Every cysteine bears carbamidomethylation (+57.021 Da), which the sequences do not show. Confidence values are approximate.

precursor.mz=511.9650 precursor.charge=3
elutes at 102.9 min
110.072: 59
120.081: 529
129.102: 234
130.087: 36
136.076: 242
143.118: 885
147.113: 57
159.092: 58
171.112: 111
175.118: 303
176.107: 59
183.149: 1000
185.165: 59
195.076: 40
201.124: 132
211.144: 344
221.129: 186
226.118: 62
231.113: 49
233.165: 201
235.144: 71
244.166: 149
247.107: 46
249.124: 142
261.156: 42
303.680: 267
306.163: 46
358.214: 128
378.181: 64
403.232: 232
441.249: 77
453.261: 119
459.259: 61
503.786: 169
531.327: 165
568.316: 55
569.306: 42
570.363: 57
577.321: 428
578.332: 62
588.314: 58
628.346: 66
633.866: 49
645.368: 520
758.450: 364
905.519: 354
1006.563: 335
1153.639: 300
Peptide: GIPIFTFINKLDR
P(correct): 99%
Chemical formula: C73H116N18O18; Monoisotopic mass: 1532.8715 Da; Intensity explained: 76%; Protein: Peptide chain release factor 3 (prfC, Q8DV91); Order not shown by the fragments: G1-I2, L11-D12
Ions assigned: internal IP-CO 183.149, a(2) 143.118, imm F 120.081, y(5) 645.368, y(9)^2 577.321, y(6) 758.450, y(7) 905.519, internal IP 211.144, y(8) 1006.563, y(1) 175.118, y(9) 1153.639, y(3) 403.232, internal FT-CO 221.129, y(8)^2 503.786, y(4) 531.327, internal FT 249.124, internal PIF 358.214, y(7)^2 453.261, b(2) 171.112, y(5)-NH3 628.346, internal PIFT 459.259, y(9)-H2O^2 568.316, y(10)^2 633.866, internal FT-H2O 231.113

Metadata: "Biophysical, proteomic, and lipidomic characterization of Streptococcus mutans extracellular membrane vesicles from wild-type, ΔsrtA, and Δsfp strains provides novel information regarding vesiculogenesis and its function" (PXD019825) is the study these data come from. Sample: Streptococcus mutans serotype C. Sample conditions: material: cytoplasmic membrane; medium: Terleckyj defined medium; genotype: wild type. Peptides were generated by digestion with trypsin. The instrument used was Q Exactive HF.